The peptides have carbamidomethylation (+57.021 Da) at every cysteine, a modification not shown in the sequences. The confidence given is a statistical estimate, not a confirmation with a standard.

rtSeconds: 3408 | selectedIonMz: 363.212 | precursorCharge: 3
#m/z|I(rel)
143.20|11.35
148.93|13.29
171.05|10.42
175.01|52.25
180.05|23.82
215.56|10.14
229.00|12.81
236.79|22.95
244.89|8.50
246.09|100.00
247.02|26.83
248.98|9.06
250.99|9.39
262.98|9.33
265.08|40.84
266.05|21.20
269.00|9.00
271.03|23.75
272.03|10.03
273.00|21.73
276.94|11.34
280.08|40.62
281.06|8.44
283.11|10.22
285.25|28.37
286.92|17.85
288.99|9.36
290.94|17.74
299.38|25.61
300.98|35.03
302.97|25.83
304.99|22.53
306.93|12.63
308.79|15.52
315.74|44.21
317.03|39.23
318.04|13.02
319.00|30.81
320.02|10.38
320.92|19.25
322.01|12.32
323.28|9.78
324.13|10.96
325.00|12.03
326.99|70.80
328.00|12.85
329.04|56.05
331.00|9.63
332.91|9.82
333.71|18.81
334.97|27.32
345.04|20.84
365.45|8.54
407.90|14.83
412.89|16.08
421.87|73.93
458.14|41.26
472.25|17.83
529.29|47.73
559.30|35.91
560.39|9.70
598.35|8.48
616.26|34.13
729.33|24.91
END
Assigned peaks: y1 = 175.01 | y2 = 246.09 | y4 = 472.25 | y4++ = 236.79 | y5 = 529.29 | y5++ = 265.08 | y6++ = 315.74 | b4 = 458.14 | b5 = 559.30 | b5++ = 280.08 | b6 = 616.26 | b6++ = 308.79 | b8++ = 421.87 | b3++ or y3++ = 180.05 | y7++ or b7++ = 365.45 | b7 or y7 = 729.33 | b5 iso1 = 560.39
Putative peptide: DRSVTGLIAR
Chance of being right: 99%
Chemical formula: C45H82N16O15; Explained intensity: 43%; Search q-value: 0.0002; Source protein: Phosphoribosylformylglycinamidine synthase (ade3, O14228); Neutral mass: 1086.614 Da

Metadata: The sample under study is from Schizosaccharomyces pombe OY26. Sample details: strain: oy26; material: whole cell lysate; extract: in-gel digest with AspN. Cleavage enzyme: Asp-N. Precursors were fragmented using CID; instrument: LTQ Orbitrap Elite. MS2 resolution: low (0.5 m/z tolerance).